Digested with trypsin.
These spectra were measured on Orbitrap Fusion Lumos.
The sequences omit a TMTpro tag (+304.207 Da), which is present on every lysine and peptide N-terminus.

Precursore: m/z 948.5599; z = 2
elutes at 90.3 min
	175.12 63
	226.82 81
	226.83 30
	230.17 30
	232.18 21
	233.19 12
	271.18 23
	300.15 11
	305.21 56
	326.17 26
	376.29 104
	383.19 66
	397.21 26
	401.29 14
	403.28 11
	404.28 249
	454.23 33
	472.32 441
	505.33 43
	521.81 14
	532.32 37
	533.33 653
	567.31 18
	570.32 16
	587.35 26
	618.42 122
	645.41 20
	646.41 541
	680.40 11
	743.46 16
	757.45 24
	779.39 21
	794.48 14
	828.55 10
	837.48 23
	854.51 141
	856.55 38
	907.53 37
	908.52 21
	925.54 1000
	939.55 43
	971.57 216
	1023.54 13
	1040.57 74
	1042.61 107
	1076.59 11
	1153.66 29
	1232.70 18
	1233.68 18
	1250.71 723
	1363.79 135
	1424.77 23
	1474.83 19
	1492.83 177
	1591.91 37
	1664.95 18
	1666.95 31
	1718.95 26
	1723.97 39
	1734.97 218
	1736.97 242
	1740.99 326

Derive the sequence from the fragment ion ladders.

Neutral mass 1895.105 Da (precursor m/z 948.5599, 2+).

y series from the C-terminal end, starting value H2O + H+ (19.018):
y1 175.12: +156.10 = R
y3 401.29: +226.17 = maybe L/I + L/I
y4 472.32: +71.03 = A
y5 587.35: +115.03 = D
y7 757.45: +170.10 = possibly A + V, or G + L/I (order not shown)
y8 854.51: +97.06 = P
y9 925.54: +71.03 = A
y10 1040.57: +115.03 = D
y11 1153.66: +113.09 = L/I
y12 1250.71: +97.05 = P
y13 1363.79: +113.08 = L/I
y14 1492.83: +129.04 = E
What remains between the final y ion and the whole peptide (MH+)? 403.28 = V with the terminal +304.21

b series, read from the N-terminus, starting from a proton (1.007):
b1 404.28: +403.27 = V with the terminal +304.21
b2 533.33: +129.05 = E
b3 646.41: +113.08 = L/I
b4 743.46: +97.05 = P
b5 856.55: +113.09 = L/I
b6 971.57: +115.02 = D
b7 1042.61: +71.04 = A

Partial sequence: VELPLDAP[gap 170.10]DA[gap 226.17]R. Read L as L or I.

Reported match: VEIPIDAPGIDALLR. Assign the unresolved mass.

GI accounts for the 170.10 gap (calc. 170.106).
LL accounts for the 226.17 gap (calc. 226.168).
Total: 1895.105 Da calculated, 1895.105 Da from the precursor.

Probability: 0.99
Peak assignments: y1 at 175.12; y2-NH3 at 271.18; internal IDA at 300.15; cleaved tag at 305.21; internal PID at 326.17; a1 at 376.29; internal PGID at 383.19; internal PIDA at 397.21; y3 at 401.29; b1 at 404.28; internal PGIDA at 454.23; y4 at 472.32; a2 at 505.33; b2 at 533.33; internal PGIDAL at 567.31; y5-NH3 at 570.32; y5 at 587.35; a3 at 618.42; b3 at 646.41; b4 at 743.46; y7 at 757.45; a5 at 828.55; y8-NH3 at 837.48; y8 at 854.51; b5 at 856.55; y9-H2O at 907.53; y9-NH3 at 908.52; y9 at 925.54; prec-H2O^2 at 939.55; b6 at 971.57; y10-NH3 at 1023.54; y10 at 1040.57; b7 at 1042.61; y11 at 1153.66; y12-H2O at 1232.70; y12-NH3 at 1233.68; y12 at 1250.71; y13 at 1363.79; y14-H2O at 1474.83; y14 at 1492.83